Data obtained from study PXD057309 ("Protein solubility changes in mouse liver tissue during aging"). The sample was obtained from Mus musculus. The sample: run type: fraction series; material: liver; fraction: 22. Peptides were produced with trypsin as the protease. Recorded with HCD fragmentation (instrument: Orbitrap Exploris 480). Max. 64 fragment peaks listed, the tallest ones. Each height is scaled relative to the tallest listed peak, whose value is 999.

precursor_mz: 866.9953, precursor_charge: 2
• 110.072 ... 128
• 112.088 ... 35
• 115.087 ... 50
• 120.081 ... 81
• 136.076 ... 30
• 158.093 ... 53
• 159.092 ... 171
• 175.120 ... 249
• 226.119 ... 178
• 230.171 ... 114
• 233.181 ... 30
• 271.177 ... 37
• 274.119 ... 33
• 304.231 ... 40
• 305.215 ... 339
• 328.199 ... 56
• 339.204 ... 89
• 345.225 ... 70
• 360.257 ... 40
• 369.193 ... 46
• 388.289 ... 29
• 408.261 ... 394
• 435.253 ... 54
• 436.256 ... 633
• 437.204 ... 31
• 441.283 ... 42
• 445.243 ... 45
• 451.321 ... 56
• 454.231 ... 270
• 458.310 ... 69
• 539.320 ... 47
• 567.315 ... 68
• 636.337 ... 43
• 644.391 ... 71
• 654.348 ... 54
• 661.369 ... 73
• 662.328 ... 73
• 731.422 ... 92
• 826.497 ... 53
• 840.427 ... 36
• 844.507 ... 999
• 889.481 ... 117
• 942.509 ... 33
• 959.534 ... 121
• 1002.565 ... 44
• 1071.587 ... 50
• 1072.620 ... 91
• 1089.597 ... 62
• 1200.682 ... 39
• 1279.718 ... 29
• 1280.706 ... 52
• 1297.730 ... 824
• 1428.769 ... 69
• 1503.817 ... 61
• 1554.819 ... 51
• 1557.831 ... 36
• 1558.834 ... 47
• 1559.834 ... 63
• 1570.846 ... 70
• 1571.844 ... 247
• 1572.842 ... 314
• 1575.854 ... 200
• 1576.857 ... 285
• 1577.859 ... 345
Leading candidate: [+304.2071]-MPQLDLSWLGLR 99%
Precursor error: +5.4 ppm
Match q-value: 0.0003
Source protein: Cytochrome P450 CYP4F15 (Cyp4f15, Q99N18)
Ion assignments: 112.09 = imm. R-NH3, 158.09 = y1-NH3, 159.09 = imm. W, 175.12 = y1, 226.12 = internal PQ, 271.18 = y2-NH3, 274.12 = internal SW, 305.22 = whole tag, 328.20 = y3-NH3, 339.20 = internal PQL, 345.23 = y3, 408.26 = a1, 436.26 = b1, 441.28 = y4-NH3, 454.23 = internal PQLD, 458.31 = y4, 567.32 = internal PQLDL, 644.39 = y5, 654.35 = internal PQLDLS, 661.37 = b3, 731.42 = y6, 826.50 = y7-H2O, 844.51 = y7, 889.48 = b5, 942.51 = y8-NH3, 959.53 = y8, 1002.57 = b6, 1071.59 = b7-H2O, 1072.62 = y9, 1089.60 = b7, 1200.68 = y10, 1279.72 = y11-H2O, 1280.71 = y11-NH3, 1297.73 = y11, 1428.77 = b10-NH3